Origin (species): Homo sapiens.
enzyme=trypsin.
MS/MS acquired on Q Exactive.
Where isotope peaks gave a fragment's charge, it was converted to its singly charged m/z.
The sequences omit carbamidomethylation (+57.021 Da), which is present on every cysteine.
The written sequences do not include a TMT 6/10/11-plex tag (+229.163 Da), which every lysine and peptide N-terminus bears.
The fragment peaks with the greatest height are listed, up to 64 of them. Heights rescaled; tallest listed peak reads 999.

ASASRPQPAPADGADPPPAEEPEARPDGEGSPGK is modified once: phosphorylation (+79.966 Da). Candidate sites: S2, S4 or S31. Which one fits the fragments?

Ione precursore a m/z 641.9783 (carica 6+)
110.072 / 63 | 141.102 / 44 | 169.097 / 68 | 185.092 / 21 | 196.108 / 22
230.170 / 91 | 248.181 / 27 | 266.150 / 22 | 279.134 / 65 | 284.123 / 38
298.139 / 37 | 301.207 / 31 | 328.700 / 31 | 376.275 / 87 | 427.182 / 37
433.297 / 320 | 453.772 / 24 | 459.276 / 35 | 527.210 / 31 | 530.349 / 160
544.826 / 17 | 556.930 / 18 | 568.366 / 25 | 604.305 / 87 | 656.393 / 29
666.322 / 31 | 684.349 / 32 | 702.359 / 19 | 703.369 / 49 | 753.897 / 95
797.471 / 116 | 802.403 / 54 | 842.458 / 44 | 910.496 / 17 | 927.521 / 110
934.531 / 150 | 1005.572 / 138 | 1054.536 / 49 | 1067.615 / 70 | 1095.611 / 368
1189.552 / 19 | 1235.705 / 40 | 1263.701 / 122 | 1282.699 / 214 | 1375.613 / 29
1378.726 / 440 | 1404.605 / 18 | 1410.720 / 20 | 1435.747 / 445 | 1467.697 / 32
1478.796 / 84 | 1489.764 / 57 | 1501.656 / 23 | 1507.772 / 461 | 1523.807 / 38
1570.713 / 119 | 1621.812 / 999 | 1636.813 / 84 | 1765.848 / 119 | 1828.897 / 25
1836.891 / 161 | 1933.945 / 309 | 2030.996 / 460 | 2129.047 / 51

Fits S31, not S4: b12 at 1378.726, b13 at 1435.747 and b15 at 1621.812. What is seen for b12 at 1378.726, b13 at 1435.747 and b15 at 1621.812 fits S31 and does not fit S2. S31 bears the modification, and the peptide is ASASRPQPAPADGADPPPAEEPEARPDGEGS(ph)PGK.

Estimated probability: 99%
Fragment annotation:
int PA-CO: 141.102
int PA: 169.097
whole tag: 230.170
int PAP: 266.150
int PAD: 284.123
int PAE: 298.139
b1: 301.207
y5-H3PO4++: 328.700
y1: 376.275
int PAEE: 427.182
y2: 433.297
b3: 459.276
int PADGAD: 527.210
y3: 530.349
y5-H3PO4: 656.393
int PEARPD: 666.322
b14++: 753.897
b15-H2O++: 802.403
y7-H3PO4: 842.458
b7-NH3: 910.496
b7: 927.521
y9-H3PO4: 1054.536
a9: 1067.615
b9: 1095.611
a11: 1235.705
b11: 1263.701
b12: 1378.726
y12-H3PO4: 1410.720
b13: 1435.747
b14-NH3: 1489.764
y13-H3PO4: 1507.772
b15: 1621.812
y14-H3PO4: 1636.813
y15-H3PO4: 1765.848
y16-H3PO4: 1836.891
y17-H3PO4: 1933.945
y18-H3PO4: 2030.996